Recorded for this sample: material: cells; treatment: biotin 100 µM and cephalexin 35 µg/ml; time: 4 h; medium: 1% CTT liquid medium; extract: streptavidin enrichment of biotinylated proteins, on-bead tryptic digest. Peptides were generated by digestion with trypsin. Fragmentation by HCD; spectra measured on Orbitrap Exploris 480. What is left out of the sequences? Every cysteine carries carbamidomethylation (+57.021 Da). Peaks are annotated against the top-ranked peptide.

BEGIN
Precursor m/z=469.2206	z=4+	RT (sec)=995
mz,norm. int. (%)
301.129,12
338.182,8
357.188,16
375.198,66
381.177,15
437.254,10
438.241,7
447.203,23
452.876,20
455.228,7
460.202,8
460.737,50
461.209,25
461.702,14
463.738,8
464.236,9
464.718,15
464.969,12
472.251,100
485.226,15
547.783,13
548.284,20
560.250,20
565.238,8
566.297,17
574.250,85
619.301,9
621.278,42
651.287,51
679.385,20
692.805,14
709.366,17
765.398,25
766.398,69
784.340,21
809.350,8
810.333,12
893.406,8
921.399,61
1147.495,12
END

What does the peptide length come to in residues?
Peptide length = 15 residues.

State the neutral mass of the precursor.
First m/z − 1.00728, then × 4: 1872.853 Da.

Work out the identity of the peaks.
int YH 301.13, y3-H2O 357.19, y3 375.20, int PEPG 381.18, y4-NH3 455.23, prec-H2O^4+ 464.72, prec-H2O^4+ iso1 464.97, y4 472.25, b8^2+ 574.25, b4 621.28, b10^2+ 651.29, b11-H2O^2+ 692.81, y7-H2O 709.37, b5 784.34, a6 893.41, b6 921.40, b8 1147.50

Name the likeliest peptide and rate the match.
* WRYDYHPEPGTPEAR 0.99

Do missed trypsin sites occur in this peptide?
1; cleavage was missed after R2.

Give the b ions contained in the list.
b4, b5, b6, b8 and b10.